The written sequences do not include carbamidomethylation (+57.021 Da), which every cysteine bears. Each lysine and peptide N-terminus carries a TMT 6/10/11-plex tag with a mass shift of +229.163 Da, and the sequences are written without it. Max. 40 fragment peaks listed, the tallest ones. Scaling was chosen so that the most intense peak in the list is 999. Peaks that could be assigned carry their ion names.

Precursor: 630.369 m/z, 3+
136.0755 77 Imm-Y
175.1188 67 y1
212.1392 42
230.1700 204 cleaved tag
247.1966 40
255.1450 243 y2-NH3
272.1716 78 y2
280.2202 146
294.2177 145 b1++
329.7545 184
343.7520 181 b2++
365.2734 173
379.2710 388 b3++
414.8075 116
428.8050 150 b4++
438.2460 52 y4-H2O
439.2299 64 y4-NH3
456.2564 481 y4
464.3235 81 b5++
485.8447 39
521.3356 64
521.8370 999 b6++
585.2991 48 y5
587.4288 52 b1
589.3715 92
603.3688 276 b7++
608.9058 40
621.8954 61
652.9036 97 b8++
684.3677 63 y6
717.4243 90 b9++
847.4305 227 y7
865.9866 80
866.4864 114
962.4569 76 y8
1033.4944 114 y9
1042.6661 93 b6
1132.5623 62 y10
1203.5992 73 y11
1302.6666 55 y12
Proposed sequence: KVAVADYVEPSPR
Match confidence: 0.99
Mods: only the fixed ones
Theoretical neutral mass: 1888.0824 Da
Backbone bonds with an ion: 11 of 12
Measured neutral mass: 1888.085 Da
Residues the ladder does not order: P10-S11

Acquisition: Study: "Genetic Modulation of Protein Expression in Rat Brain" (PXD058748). The sample analysed here came from Rattus norvegicus. Conditions of this sample: material: whole brain. Protease used: trypsin. MS2 spectra: HCD, acquired on Orbitrap Fusion.